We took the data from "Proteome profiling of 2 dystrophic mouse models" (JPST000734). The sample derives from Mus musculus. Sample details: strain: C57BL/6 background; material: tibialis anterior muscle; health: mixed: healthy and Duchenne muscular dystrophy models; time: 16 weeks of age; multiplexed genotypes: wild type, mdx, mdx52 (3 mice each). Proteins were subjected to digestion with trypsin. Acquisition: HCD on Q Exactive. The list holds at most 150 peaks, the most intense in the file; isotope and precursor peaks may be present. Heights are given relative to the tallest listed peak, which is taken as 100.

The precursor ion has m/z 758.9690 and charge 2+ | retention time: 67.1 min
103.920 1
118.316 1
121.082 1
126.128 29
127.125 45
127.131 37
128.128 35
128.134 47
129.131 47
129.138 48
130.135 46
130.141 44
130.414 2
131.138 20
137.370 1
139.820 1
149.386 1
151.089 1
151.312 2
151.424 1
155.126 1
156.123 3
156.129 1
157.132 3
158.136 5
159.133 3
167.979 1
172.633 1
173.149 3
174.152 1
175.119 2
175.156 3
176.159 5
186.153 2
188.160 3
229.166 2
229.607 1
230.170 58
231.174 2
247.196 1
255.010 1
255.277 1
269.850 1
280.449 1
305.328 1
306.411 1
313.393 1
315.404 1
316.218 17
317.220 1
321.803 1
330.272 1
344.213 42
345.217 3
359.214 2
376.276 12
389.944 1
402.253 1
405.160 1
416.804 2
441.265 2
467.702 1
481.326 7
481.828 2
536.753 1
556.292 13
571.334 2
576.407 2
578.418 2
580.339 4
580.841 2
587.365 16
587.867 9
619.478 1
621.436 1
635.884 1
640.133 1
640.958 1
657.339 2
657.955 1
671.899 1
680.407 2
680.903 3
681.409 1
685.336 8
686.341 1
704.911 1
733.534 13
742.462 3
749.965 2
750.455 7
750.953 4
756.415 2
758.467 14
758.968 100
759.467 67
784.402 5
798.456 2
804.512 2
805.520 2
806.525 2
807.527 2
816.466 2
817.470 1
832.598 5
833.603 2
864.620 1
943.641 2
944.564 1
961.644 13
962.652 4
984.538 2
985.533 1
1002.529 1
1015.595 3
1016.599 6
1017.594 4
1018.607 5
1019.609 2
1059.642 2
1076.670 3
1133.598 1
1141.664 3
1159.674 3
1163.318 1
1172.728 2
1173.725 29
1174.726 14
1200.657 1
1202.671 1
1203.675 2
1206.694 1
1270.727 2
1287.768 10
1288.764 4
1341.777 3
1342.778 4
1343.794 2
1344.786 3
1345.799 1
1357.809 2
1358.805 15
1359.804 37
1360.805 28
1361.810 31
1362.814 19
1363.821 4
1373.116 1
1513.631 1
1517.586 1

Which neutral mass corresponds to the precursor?
1515.923 Da, found by subtracting 1.00728 from the m/z and multiplying the difference by 2.

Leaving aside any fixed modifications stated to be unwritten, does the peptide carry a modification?
Yes, the following: a TMT 6/10/11-plex tag on the N-terminus, a TMT 6/10/11-plex tag on K6 and a TMT 6/10/11-plex tag on K7.

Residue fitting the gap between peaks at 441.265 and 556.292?
A residue mass of 115.027, that of aspartate (D), matches the observed gap of 115.027.

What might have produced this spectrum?
(+229.16)-NPDEVK(+229.16)K(+229.16) [0.99]

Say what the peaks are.
tag reporter at 126.128; tag reporter at 127.125; tag reporter at 127.131; tag reporter at 128.128; tag reporter at 128.134; tag reporter at 129.131; tag reporter at 129.138; tag reporter at 130.135; tag reporter at 130.141; tag reporter at 131.138; whole tag at 230.170; whole tag iso1 at 231.174; a_1 at 316.218; a_1 iso1 at 317.220; b_1 at 344.213; b_1 iso1 at 345.217; y_1 at 376.276; b_2 at 441.265; y_4²⁺ at 481.326; y_4²⁺ iso1 at 481.828; b_3 at 556.292; b_6²⁺ at 571.334; y_6²⁺ at 587.365; y_6²⁺ iso1 at 587.867; a_4 at 657.339; b_4 at 685.336; b_4 iso1 at 686.341; y_2 at 733.534; precursor-H2O²⁺ at 749.965; precursor-NH3²⁺ at 750.455; precursor-NH3²⁺ iso1 at 750.953; a_5 at 756.415; precursor²⁺ at 758.968; precursor²⁺ iso1 at 759.467; b_5 at 784.402; internal-PDEVK(+229.16) at 798.456; y_3 at 832.598; y_3 iso1 at 833.603; y_4-H2O at 943.641; y_4 at 961.644; y_4 iso1 at 962.652; y_5-NH3 at 1059.642; y_5 at 1076.670; b_6 at 1141.664; y_6 at 1173.725; y_6 iso1 at 1174.726